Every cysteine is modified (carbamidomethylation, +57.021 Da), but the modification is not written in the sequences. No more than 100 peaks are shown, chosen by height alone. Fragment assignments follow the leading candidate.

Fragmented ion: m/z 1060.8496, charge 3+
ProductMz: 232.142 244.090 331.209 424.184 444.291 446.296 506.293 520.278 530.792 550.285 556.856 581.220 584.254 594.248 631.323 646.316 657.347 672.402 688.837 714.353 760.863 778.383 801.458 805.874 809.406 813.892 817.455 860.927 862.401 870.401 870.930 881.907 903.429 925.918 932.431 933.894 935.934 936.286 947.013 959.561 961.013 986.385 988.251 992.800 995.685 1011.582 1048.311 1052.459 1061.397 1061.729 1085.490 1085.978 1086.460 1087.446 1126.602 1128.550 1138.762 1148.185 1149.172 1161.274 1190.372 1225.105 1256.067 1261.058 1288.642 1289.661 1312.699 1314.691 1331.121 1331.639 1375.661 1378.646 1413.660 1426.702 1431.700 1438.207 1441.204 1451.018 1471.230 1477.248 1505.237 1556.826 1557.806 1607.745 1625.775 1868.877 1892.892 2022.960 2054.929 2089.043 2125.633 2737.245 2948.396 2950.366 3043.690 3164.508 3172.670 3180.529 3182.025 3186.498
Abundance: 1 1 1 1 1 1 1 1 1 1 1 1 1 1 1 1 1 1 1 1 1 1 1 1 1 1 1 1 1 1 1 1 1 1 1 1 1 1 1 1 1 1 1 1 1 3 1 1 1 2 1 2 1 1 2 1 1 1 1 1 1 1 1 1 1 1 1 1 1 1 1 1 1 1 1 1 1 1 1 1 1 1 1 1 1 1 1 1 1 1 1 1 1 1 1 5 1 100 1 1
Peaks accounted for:
| m/z | ion |
|---|---|
| 232.142 | y2 |
| 331.209 | y3 |
| 444.291 | y4 |
| 506.293 | y9^2 |
| 520.278 | b5 |
| 672.402 | y6 |
| 778.383 | y13^2 |
| 801.458 | y7 |
| 817.455 | b7 |
| 870.401 | b15^2 |
| 903.429 | y15^2 |
| 925.918 | b16-18^2 |
| 1011.582 | y9 |
| 1085.490 | b18^2 |
| 1126.602 | y10 |
| 1288.642 | b11 |
| 1312.699 | y11 |
| 1331.121 | y22^2 |
| 1375.661 | b12 |
| 1378.646 | y23-18^2 |
| 1607.745 | b14-18 |
| 1625.775 | b14 |
| 1868.877 | b16 |
| 1892.892 | y16 |
| 2054.929 | b17 |
| 2089.043 | y18 |
| 2737.245 | b23 |
| 3180.529 | precursor |
Peptide call: ATHPLPK[+72.0211]DCPVSSYNEWDPLEEVIVGR (doubtful, 30%)

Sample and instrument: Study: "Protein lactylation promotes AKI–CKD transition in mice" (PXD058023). This sample is of Mus musculus origin. Sample conditions: material: kidney. Proteins were cut into peptides with trypsin. MS instrument: timsTOF Pro. Fragment m/z values are singly charged equivalents where a charge could be assigned, and as recorded otherwise.